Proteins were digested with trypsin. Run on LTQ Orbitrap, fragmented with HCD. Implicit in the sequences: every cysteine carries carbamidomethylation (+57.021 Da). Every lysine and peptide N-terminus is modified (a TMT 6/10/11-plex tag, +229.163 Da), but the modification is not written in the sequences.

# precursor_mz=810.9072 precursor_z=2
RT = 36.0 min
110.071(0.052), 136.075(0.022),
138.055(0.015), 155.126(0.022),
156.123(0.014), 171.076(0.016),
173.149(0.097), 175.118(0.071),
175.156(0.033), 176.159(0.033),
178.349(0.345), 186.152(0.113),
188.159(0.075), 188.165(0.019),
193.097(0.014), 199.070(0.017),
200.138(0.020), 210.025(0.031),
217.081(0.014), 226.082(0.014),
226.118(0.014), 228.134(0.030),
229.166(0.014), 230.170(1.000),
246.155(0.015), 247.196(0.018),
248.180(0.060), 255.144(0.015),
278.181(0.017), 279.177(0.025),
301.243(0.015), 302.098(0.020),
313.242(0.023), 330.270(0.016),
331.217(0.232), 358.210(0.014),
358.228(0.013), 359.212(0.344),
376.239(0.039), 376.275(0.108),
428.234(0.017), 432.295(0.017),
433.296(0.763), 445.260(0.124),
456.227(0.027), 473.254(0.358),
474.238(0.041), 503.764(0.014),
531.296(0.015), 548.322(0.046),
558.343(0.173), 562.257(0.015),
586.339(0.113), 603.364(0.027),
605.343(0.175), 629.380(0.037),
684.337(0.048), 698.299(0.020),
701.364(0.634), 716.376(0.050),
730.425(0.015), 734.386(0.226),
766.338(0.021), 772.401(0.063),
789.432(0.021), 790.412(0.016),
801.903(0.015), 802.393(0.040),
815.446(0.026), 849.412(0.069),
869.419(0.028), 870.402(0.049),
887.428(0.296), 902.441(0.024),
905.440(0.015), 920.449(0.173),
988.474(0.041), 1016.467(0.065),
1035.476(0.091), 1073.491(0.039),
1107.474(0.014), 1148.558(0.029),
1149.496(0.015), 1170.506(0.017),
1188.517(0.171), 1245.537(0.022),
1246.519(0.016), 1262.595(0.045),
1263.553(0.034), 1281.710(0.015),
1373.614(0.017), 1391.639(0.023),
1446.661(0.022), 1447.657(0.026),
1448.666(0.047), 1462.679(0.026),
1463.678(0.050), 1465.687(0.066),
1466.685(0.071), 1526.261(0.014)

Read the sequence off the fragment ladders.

The precursor sits at m/z 810.9072 with charge 2+, so the neutral mass is 1619.800 Da.

y fragments, read from the C-terminus, starting with one water and one proton (19.018):
y1 376.275: +357.257 = K(+229.16)
y2 433.296: +57.021 = G
y3 548.322: +115.026 = D
y4 605.343: +57.021 = G
y5 734.386: +129.043 = E
y6 849.412: +115.026 = D
y7 920.449: +71.037 = A
y8 1035.476: +115.027 = D
y9 1148.558: +113.082 = L/I
y10 1262.595: +114.037 = N
Final y -> MH+: 358.21 = E with the terminal +229.16

b ladder, starting at 1.007 for a proton, read from the N-terminus:
b1 359.212: +358.205 = E with the terminal +229.16
b2 473.254: +114.042 = N
b3 586.339: +113.085 = L/I
b4 701.364: +115.025 = D
b5 772.401: +71.037 = A
b6 887.428: +115.027 = D
b7 1016.467: +129.039 = E
b8 1073.491: +57.024 = G
b9 1188.517: +115.026 = D
b10 1245.537: +57.020 = G
Delta mass, final b ion to full peptide (MH+ minus water): 357.26 = K(+229.16)

matched_peptide = ENLDADEGDGK; calculated_mass = 1619.804 Da. The mass differences alone cannot distinguish L from I.

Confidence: 99%
Ions assigned:
int(NL-CO): 200.138
int(NL): 228.134
cleaved tag: 230.170
int(DAD): 302.098
a1: 331.217
b1: 359.212
y1: 376.275
y2: 433.296
a2: 445.260
b2-NH3: 456.227
b2: 473.254
y3-NH3: 531.296
y3: 548.322
a3: 558.343
b3: 586.339
y4: 605.343
b4-NH3: 684.337
b4: 701.364
y5-H2O: 716.376
y5: 734.386
b5: 772.401
prec-H2O++: 801.903
prec-NH3++: 802.393
y6: 849.412
b6-H2O: 869.419
b6-NH3: 870.402
b6: 887.428
y7-H2O: 902.441
y7: 920.449
a7: 988.474
b7: 1016.467
y8: 1035.476
b8: 1073.491
y9: 1148.558
b9-H2O: 1170.506
b9: 1188.517
b10: 1245.537
y10: 1262.595